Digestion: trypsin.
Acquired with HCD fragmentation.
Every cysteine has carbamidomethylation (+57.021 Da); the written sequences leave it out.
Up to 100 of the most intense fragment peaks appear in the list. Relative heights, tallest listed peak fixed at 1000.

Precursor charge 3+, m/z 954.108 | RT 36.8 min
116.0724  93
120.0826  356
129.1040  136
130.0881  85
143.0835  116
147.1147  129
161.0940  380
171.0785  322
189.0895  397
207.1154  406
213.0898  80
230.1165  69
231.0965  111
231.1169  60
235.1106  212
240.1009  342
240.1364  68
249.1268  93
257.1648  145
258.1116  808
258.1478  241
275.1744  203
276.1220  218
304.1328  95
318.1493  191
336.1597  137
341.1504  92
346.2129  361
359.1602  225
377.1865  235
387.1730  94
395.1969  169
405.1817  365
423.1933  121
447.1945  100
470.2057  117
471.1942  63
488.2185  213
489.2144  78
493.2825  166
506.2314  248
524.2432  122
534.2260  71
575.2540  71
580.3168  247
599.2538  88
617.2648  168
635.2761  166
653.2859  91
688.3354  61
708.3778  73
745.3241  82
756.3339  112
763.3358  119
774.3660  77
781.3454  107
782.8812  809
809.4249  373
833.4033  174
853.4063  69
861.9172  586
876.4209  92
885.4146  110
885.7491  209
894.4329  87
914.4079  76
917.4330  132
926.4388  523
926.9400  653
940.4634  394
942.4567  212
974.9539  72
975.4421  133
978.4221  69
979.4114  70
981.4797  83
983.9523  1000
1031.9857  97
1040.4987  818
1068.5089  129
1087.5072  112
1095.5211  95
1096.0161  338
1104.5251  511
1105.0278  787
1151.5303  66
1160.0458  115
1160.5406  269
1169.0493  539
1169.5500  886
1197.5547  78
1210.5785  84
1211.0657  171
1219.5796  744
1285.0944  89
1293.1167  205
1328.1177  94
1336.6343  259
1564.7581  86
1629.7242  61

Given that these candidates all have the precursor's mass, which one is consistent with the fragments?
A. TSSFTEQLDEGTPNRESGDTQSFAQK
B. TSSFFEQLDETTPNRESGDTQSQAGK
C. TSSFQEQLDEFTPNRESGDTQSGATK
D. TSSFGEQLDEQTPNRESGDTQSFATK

Answer A: TSSFTEQLDEGTPNRESGDTQSFAQK. Matching the b and y ions to the spectrum gives 28 for A, 7 for B, 6 for C and 6 for D.

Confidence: 99%
Fragment assignments: 120.08 [imm F]; 129.10 [y_1-18]; 130.09 [y_1-17]; 147.11 [y_1]; 161.09 [a_2]; 171.08 [b_2-18]; 189.09 [b_2]; 207.12 [internal SF-28]; 230.12 [internal TQ]; 231.12 [internal FT-18]; 235.11 [internal SF]; 249.13 [internal FT]; 257.16 [y_2-18]; 258.11 [b_3-18]; 258.15 [y_2-17]; 275.17 [y_2]; 276.12 [b_3]; 318.15 [internal SFT-18]; 336.16 [internal SFT]; 341.15 [internal TEQ-18]; 346.21 [y_3]; 359.16 [internal TEQ]; 395.20 [a_4]; 405.18 [b_4-18]; 423.19 [b_4]; 493.28 [y_4]; 506.23 [b_5-18]; 524.24 [b_5]; 580.32 [y_5]; 635.28 [b_6-18]; 653.29 [b_6]; 708.38 [y_6]; 763.34 [b_7-18]; 774.37 [y_14-17^2+]; 781.35 [b_7]; 782.88 [y_14^2+]; 809.42 [y_7]; 833.40 [y_15^2+]; 853.41 [y_16-17^2+]; 861.92 [y_16^2+]; 876.42 [b_8-18]; 894.43 [b_8]; 917.43 [y_17-18^2+]; 926.44 [y_17^2+]; 926.94 [y_17^2+ M+1]; 974.95 [y_18-18^2+]; 975.44 [y_18-17^2+]; 981.48 [y_9]; 983.95 [y_18^2+]; 1031.99 [y_19-17^2+]; 1040.50 [y_19^2+]; 1068.51 [y_10]; 1095.52 [y_20-18^2+]; 1096.02 [y_20-17^2+]; 1104.53 [y_20^2+]; 1105.03 [y_20^2+ M+1]; 1160.05 [y_21-18^2+]; 1160.54 [y_21-17^2+]; 1169.05 [y_21^2+]; 1169.55 [y_21^2+ M+1]; 1197.55 [y_11]; 1210.58 [y_22-18^2+]; 1211.07 [y_22-17^2+]; 1219.58 [y_22^2+]; 1293.12 [y_23^2+]; 1328.12 [y_24-17^2+]; 1336.63 [y_12-17]; 1564.76 [y_14]